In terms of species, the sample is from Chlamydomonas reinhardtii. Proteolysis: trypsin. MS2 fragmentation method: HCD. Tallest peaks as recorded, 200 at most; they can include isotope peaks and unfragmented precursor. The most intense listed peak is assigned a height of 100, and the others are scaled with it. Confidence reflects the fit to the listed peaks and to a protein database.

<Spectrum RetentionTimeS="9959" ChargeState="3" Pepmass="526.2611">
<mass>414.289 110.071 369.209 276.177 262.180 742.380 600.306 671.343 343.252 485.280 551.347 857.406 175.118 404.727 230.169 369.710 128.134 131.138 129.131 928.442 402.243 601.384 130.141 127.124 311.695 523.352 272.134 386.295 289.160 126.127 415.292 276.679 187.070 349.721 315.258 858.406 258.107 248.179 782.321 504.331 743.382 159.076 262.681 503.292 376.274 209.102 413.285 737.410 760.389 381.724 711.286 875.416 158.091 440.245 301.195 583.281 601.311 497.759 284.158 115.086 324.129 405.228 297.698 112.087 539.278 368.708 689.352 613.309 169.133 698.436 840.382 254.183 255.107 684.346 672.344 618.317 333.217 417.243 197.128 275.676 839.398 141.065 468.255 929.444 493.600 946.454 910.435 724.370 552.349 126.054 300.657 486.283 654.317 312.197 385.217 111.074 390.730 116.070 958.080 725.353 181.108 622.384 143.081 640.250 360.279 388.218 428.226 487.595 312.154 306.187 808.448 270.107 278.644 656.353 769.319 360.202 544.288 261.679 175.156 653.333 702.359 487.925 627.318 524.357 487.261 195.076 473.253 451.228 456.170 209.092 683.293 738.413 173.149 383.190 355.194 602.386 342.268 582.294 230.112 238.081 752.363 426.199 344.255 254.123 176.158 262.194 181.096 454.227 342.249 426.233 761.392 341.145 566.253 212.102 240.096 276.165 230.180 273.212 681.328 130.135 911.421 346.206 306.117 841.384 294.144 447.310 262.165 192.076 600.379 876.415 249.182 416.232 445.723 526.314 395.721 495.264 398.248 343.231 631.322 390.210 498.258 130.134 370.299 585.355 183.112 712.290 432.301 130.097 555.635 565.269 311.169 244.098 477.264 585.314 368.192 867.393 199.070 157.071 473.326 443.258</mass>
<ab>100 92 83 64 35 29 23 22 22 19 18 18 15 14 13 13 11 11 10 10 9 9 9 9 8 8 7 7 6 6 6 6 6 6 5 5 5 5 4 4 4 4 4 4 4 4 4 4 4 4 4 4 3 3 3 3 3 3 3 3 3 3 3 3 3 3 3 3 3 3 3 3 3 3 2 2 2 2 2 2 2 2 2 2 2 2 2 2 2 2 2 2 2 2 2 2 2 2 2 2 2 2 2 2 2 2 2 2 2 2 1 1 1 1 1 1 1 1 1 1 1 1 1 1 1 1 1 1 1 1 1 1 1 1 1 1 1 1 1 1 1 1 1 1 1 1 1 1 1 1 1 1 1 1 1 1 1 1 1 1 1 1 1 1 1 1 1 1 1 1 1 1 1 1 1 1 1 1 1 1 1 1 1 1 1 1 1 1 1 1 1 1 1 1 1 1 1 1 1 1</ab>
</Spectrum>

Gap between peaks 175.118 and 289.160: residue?
Subtraction gives 114.042, which matches the residue mass of asparagine (N) (114.043).

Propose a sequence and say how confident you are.
1. (+229.16)-LAHADAADT(+79.97)LNR (secure, 99%)

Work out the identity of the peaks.
110.071 [imm(H)], 111.074 [imm(H) isotope], 112.087 [imm(R-NH3)], 115.086 [internal AA-CO], 126.127 [reporter ion], 127.124 [reporter ion], 128.134 [reporter ion], 129.131 [reporter ion], 130.134 [reporter ion], 130.135 [reporter ion], 130.141 [reporter ion], 131.138 [reporter ion], 143.081 [internal AA], 158.091 [y1-NH3], 159.076 [internal AD-CO], 175.118 [y1], 181.108 [internal AH-CO], 187.070 [internal AD], 209.102 [internal AH], 230.169 [whole tag], 258.107 [internal ADA], 272.134 [y2-NH3], 276.177 [b3^2], 276.679 [b3^2 isotope], 289.160 [y2], 300.657 [y5-H3PO4^2], 311.695 [b4^2], 312.197 [b4^2 isotope], 315.258 [a1], 324.129 [internal HAD], 343.252 [b1], 344.255 [b1 isotope], 360.202 [b5-H2O^2], 369.209 [b5^2], 369.710 [b5^2 isotope], 385.217 [y3-NH3], 386.295 [a2], 395.721 [b6-H2O^2], 402.243 [y3], 404.727 [b6^2], 405.228 [b6^2 isotope], 414.289 [b2], 415.292 [b2 isotope], 440.245 [b7^2], 485.280 [y4-H3PO4], 486.283 [y4-H3PO4 isotope], 493.600 [precursor-H3PO4^3], 497.759 [b8^2], 498.258 [b8^2 isotope], 523.352 [a3], 524.357 [a3 isotope], 539.278 [b9-H3PO4^2], 551.347 [b3], 552.349 [b3 isotope], 600.306 [y5-H3PO4], 601.311 [y5-H3PO4 isotope], 622.384 [b4], 671.343 [y6-H3PO4], 672.344 [y6-H3PO4 isotope], 737.410 [b5], 738.413 [b5 isotope], 742.380 [y7-H3PO4], 743.382 [y7-H3PO4 isotope], 769.319 [y6], 808.448 [b6], 857.406 [y8-H3PO4], 858.406 [y8-H3PO4 isotope], 928.442 [y9-H3PO4], 929.444 [y9-H3PO4 isotope]

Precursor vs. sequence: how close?
Theory gives m/z 526.2609; the error is then +0.3 ppm.

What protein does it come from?
Cilia- and flagella-associated protein 251 (CFAP251, A8IRK7), residues 329 to 340; it is shared, with other genes numbering 1.

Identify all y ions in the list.
y1, y2, y3 and y6.

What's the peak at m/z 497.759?
m/z 497.759 is due to b8^2, that is, the first 8 residues (LAHADAAD), charge 2+.